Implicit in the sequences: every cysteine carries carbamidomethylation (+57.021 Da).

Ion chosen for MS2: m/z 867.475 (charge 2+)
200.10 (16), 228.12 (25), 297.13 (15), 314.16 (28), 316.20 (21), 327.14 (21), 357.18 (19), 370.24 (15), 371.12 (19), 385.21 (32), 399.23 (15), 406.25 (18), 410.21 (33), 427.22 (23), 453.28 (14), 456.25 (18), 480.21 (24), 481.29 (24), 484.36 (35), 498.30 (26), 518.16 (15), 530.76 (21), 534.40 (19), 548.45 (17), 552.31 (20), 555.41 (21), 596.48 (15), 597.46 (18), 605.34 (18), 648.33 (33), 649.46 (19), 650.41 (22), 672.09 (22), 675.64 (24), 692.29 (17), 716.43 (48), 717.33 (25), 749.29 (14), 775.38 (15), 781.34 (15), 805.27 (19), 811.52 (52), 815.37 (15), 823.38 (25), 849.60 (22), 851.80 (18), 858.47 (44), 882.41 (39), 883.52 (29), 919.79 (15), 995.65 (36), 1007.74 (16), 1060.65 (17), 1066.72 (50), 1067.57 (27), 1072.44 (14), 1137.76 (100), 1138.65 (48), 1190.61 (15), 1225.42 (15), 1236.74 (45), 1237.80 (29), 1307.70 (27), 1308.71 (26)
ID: IGGAQAVAALAYGTETIK
Match confidence: near certain
Calculated mass: 1732.9359 Da
Cleavages seen: 9 of 17
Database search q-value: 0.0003
Measured neutral mass: 1732.935 Da
Peak assignments: 648.33 is y6; 811.52 is y7 +Y; 882.41 is y8 +A; 995.65 is y9 +L; 1066.72 is y10 +A; 1137.76 is y11 +A; 1236.74 is y12 +V; 1307.70 is y13 +A; 228.12 is b3 +IGG; 427.22 is b5 +AQ; 498.30 is b6 +A; 597.46 is b7 +V; 410.21 is b5-NH3; 480.21 is b6-H2O; 481.29 is b6-NH3; 650.41 is b8-H2O; 200.10 is a3; 399.23 is a5; 858.47 is p-H2O^2; 1067.57 is y10 13C; 1138.65 is y11 13C; 1237.80 is y12 13C; 1308.71 is y13 13C

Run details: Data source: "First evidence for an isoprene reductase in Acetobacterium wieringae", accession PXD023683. Protease used: trypsin. Tandem mass spectra were obtained on Orbitrap Fusion Lumos by means of HCD fragmentation. Fragment masses are of low resolution, good to about 0.5 m/z.